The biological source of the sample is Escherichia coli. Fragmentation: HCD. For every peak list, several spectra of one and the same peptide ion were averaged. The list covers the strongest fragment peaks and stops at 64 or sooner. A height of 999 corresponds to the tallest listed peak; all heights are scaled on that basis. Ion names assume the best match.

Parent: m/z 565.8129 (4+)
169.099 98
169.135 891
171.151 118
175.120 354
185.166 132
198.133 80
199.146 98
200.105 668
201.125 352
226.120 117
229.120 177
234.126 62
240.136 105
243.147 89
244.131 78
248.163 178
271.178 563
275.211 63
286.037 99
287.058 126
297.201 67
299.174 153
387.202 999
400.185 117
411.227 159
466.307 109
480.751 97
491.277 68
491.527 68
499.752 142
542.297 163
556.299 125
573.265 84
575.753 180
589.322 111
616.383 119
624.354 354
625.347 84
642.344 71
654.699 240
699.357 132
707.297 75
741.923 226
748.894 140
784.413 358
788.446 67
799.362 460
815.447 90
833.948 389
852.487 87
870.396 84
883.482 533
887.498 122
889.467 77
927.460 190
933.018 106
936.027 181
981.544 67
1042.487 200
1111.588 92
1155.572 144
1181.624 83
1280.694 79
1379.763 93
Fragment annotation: 171.151 int VV-CO, 175.120 y_1, 199.146 int VV, 200.105 b_2, 201.125 int ID-CO, 229.120 int ID, 243.147 int NK, 244.131 int DK, 271.178 a_3, 299.174 b_3, 387.202 y_3, 400.185 y_7 2+, 466.307 int PVVVA, 491.277 y_18 4+, 491.527 y_18 4+ 13C, 556.299 y_15 3+, 573.265 y_5, 589.322 y_16 3+, 642.344 y_11 2+, 654.699 y_18 3+, 699.357 y_12 2+, 748.894 y_13 2+, 784.413 y_14 2+, 799.362 y_7, 833.948 y_15 2+, 883.482 y_16 2+, 927.460 y_8, 933.018 y_17 2+, 981.544 y_18 2+, 1042.487 y_9, 1155.572 y_10
Likeliest peptide: AQVPVVVAVNKIDKPEADPDR
Match confidence: 99%
Molecular formula: C99H166N28O32
Bond coverage: 16 of 20
Protein match: Translation initiation factor IF-2 (infB, P0A705)
Location: 489-509
Organism: Escherichia coli
Stretches of unproven order: A1-Q2, P15-E16, A17-D18, P19-D20